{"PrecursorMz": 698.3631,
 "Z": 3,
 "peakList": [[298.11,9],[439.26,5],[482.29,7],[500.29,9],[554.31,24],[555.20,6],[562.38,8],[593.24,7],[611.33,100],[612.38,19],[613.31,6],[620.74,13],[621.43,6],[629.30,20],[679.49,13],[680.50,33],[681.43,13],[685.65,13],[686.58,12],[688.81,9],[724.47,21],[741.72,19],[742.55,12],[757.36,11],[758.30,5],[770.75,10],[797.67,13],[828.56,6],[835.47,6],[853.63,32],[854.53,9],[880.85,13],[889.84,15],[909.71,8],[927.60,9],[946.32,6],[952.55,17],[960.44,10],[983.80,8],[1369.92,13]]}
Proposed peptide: DSIALEGAAVTLVELGDYTR
Chance of being right: 0.99
Elemental formula: C91H149N23O33; Share of listed intensity explained: 74%; Bonds covered: 14 of 19; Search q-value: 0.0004; Protein match: Uncharacterized protein (D5086_015457, A0ACC4BRV9); Order not fixed by the main ion series: D1-S2, A4-L5, G7-A8, T11-L12, Y18-T19
Ions assigned: 439.26 -> y3 | 554.31 -> y4 | 611.33 -> y5 | 724.47 -> y6 | 853.63 -> y7 | 952.55 -> y8 | 797.67 -> y15^2+ | 889.84 -> y17^2+ | 946.32 -> y18^2+ | 500.29 -> b5 | 629.30 -> b6 | 757.36 -> b8 | 828.56 -> b9 | 927.60 -> b10 | 620.74 -> b13^2+ | 1369.92 -> b14 | 685.65 -> b14^2+ | 770.75 -> b16^2+ | 960.44 -> b19^2+ | 593.24 -> y5-H2O | 835.47 -> y7-H2O | 298.11 -> b3-H2O | 482.29 -> b5-H2O | 562.38 -> b12-H2O^2+ | 555.20 -> y4 isotope | 612.38 -> y5 isotope | 758.30 -> b8 isotope | 854.53 -> y7 isotope

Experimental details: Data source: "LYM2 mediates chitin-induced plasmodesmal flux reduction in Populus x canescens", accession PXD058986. Sample species: Populus tremula x Populus alba. Conditions of this sample: strain: INRA 717-1B4; material: leaf; extract: chitin bead affinity pull-down, SDS-PAGE gel slice in-gel tryptic digest. The protease here was trypsin. What were the spectra measured on? LTQ Orbitrap Velos. Fragment tolerance: 0.5 m/z.